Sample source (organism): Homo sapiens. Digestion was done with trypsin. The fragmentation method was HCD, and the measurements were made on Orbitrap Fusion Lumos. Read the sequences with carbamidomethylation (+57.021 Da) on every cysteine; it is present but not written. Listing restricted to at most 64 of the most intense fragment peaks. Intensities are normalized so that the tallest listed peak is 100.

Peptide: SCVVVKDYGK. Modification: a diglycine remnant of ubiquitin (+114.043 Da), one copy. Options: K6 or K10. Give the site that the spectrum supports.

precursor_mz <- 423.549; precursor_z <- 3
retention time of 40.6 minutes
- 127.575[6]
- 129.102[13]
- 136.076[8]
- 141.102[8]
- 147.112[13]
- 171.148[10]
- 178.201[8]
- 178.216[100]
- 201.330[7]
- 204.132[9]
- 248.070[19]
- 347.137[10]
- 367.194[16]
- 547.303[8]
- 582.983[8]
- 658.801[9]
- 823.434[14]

When tested against y(1) at 147.112, y(2) at 204.132 and y(3) at 367.194, the placement at K6 holds and the placement at K10 does not. The site is K6, and the peptide is written SCVVVK[GG]DYGK.

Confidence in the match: 99%
Marked peaks: 129.102 y(1)-H2O, 136.076 imm(Y), 147.112 y(1), 204.132 y(2), 248.070 b(2), 347.137 b(3), 367.194 y(3), 823.434 y(6)